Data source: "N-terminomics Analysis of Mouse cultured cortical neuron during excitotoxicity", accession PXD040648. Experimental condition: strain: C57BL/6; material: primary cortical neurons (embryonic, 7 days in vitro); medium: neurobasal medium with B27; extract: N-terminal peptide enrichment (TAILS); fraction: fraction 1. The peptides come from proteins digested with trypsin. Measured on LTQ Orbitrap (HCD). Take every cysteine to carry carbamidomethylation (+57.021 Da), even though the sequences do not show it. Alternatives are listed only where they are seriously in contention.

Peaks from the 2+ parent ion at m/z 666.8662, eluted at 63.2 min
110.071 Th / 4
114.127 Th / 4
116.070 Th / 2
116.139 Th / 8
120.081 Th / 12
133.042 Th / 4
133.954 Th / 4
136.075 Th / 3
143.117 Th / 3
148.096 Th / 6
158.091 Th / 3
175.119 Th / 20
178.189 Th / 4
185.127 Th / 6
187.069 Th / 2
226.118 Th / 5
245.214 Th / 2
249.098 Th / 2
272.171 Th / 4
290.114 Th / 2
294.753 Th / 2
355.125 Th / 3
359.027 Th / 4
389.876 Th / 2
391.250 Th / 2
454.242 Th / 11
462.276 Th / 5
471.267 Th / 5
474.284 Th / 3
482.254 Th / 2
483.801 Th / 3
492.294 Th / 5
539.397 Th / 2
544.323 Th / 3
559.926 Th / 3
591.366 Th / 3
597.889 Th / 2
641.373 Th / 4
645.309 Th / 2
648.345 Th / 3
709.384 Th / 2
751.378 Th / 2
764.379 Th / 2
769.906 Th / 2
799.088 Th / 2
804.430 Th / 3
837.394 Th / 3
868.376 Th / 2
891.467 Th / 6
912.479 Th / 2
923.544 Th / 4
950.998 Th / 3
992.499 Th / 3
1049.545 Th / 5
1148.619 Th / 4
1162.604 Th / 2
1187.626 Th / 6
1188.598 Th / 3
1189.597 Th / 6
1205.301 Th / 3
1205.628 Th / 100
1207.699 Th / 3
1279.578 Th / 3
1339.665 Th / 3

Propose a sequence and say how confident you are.
(+28.03)-VGVGTSYGLPQAR (prob. 90%)

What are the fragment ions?
mz,ion
136.075,immonium Y
158.091,y1-17
175.119,y1
185.127,b2
226.118,PQ internal
454.242,y4-17
471.267,y4
641.373,y6
804.430,y7
891.467,y8
992.499,y9
1049.545,y10
1148.619,y11
1187.626,y12-18
1188.598,y12-17
1205.628,y12

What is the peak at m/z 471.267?
m/z 471.267 is due to y4, that is, the last 4 residues (PQAR), charge 1+.

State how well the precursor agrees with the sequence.
m/z (calc) = 666.8672; error = -1.4 ppm.

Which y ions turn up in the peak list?
y1, y4, y6, y7, y8, y9, y10, y11 and y12.